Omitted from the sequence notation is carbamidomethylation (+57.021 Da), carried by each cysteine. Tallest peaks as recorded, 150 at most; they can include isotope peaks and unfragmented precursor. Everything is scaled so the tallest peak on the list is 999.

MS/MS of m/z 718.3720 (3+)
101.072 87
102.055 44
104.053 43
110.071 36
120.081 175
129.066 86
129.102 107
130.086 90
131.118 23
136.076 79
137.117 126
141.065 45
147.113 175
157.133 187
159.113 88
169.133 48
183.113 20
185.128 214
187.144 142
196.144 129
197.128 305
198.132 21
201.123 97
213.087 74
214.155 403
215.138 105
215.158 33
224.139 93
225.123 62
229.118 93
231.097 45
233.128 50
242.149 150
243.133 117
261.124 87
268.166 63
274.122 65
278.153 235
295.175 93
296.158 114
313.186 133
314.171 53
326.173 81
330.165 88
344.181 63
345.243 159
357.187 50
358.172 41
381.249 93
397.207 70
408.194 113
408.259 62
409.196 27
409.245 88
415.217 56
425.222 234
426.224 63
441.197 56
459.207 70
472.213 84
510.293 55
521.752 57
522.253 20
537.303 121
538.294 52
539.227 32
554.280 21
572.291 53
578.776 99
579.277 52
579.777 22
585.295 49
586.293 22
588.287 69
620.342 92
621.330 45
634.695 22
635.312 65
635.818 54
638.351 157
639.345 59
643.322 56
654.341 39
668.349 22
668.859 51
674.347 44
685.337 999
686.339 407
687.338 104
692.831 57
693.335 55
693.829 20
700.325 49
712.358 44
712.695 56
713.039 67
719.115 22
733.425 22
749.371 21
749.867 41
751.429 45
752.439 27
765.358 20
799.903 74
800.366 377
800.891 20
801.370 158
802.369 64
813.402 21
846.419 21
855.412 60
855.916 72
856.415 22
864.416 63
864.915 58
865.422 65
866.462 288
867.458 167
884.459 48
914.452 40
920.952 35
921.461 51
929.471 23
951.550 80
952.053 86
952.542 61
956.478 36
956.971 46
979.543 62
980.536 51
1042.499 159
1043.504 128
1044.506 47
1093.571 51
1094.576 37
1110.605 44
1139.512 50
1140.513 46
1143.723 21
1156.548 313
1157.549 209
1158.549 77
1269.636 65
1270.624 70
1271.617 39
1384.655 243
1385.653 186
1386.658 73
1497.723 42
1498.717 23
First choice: QLALETIDINKDPYFMKN
Match probability: 0.99
Mods: none
Formula: C97H153N23O30S
Calculated mass: 2152.0874 Da
Error: +3.1 ppm
Explained intensity: 47%
Protein match: Splicing factor 3A subunit 2 (SF3A2, Q15428)
Species: Homo sapiens
Precursor neutral mass: 2152.094 Da
Stretches of unproven order: Q1-L2, D12-N18
Interpreted peaks: 1042.499 y8, 521.752 y8^2+, 1156.548 y9, 578.776 y9^2+, 1269.636 y10, 635.312 y10^2+, 1384.655 y11, 692.831 y11^2+, 1497.723 y12, 749.371 y12^2+, 799.903 y13^2+, 864.416 y14^2+, 920.952 y15^2+, 956.478 y16^2+, 242.149 b2, 313.186 b3, 884.459 b8, 620.342 b11^2+, 1139.512 y9-17, 855.412 y14-18^2+, 855.916 y14-17^2+, 224.139 b2-18, 225.123 b2-17, 295.175 b3-18, 296.158 b3-17, 408.259 b4-18, 409.245 b4-17, 537.303 b5-18, 538.294 b5-17, 638.351 b6-18, 639.345 b6-17, 751.429 b7-18, 866.462 b8-18, 979.543 b9-18, 1093.571 b10-18, 668.859 b12-18^2+, 101.072 a1, 214.155 a2, 712.358 parent-18^3+, 314.171 internal ALE, 326.173 internal LET-18, 330.165 internal TID, 344.181 internal LET, 358.172 internal NKD, 408.194 internal PYF, 415.217 internal ALET, 459.207 internal ETID, 539.227 internal PYFM, 102.055 immonium E, 104.053 immonium M, 120.081 immonium F, 136.076 immonium Y, 215.158 a2 isotope, 409.196 internal PYF isotope, 522.253 y8^2+ isotope, 579.277 y9^2+ isotope, 579.777 y9^2+ 2nd isotope, 635.818 y10^2+ isotope, 693.335 y11^2+ isotope, 712.695 parent-18^3+ isotope, 752.439 b7-18 isotope, 856.415 y14-17^2+ isotope, 864.915 y14^2+ isotope, 865.422 y14^2+ 2nd isotope, 867.458 b8-18 isotope, 921.461 y15^2+ isotope, 956.971 y16^2+ isotope, 1043.504 y8 isotope, 1044.506 y8 2nd isotope, 1094.576 b10-18 isotope, 1140.513 y9-17 isotope, 1157.549 y9 isotope, 1158.549 y9 2nd isotope, 1385.653 y11 isotope, 1386.658 y11 2nd isotope, 1498.717 y12 isotope

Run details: The sample derives from Homo sapiens. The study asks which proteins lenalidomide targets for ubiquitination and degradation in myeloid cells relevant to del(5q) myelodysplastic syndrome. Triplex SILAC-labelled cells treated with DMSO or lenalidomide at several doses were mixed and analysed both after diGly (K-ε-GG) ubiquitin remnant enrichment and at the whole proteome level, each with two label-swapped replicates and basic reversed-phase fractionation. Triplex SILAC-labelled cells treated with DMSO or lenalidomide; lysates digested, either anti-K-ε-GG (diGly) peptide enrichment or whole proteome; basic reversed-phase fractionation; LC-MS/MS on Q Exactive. Fragmented by HCD.